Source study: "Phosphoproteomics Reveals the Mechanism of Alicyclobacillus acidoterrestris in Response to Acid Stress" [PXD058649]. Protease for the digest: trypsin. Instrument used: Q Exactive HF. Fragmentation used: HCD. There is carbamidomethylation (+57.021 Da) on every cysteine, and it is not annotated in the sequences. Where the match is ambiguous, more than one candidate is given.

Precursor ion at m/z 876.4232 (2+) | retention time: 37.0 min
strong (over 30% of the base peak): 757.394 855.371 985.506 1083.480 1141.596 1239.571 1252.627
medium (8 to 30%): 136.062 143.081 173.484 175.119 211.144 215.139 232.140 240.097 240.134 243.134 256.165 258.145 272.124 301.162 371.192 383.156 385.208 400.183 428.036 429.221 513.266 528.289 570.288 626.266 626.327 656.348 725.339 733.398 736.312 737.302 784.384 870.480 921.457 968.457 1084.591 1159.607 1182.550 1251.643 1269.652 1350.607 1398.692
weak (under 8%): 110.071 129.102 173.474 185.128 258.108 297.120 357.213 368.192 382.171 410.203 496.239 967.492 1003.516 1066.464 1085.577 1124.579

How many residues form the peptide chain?
A total of 16 residues.

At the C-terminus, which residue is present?
R = arginine.

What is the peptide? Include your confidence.
AALEQGVDLTQVQS(+79.97)GR (99%)

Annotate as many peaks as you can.
143.08 is b2 | 175.12 is y1 | 185.13 is AL internal | 215.14 is LT internal | 232.14 is y2 | 240.10 is EQ-H2O internal | 243.13 is LE internal | 256.17 is b3 | 258.11 is EQ internal | 272.12 is GVD internal | 301.16 is y3-H3PO4 | 357.21 is a4 | 371.19 is LEQ internal | 385.21 is b4 | 400.18 is QGVD internal | 429.22 is y4-H3PO4 | 496.24 is b5-NH3 | 513.27 is b5 | 528.29 is y5-H3PO4 | 570.29 is b6 | 626.27 is y5 | 656.35 is y6-H3PO4 | 736.31 is y6-H2O | 737.30 is y6-NH3 | 757.39 is y7-H3PO4 | 784.38 is b8 | 855.37 is y7 | 870.48 is y8-H3PO4 | 968.46 is y8 | 985.51 is y9-H3PO4 | 1066.46 is y9-NH3 | 1083.48 is y9 | 1141.60 is y11-H3PO4 | 1182.55 is y10 | 1239.57 is y11 | 1269.65 is y12-H3PO4 | 1350.61 is y12-NH3 | 1398.69 is y13-H3PO4

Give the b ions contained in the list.
b2, b3, b4, b5, b6 and b8.

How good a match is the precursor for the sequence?
Expected m/z 876.4198; deviation +3.9 ppm.

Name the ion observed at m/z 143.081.
Identity of m/z 143.081: b2 - the first 2 residues (AA), charge 1+.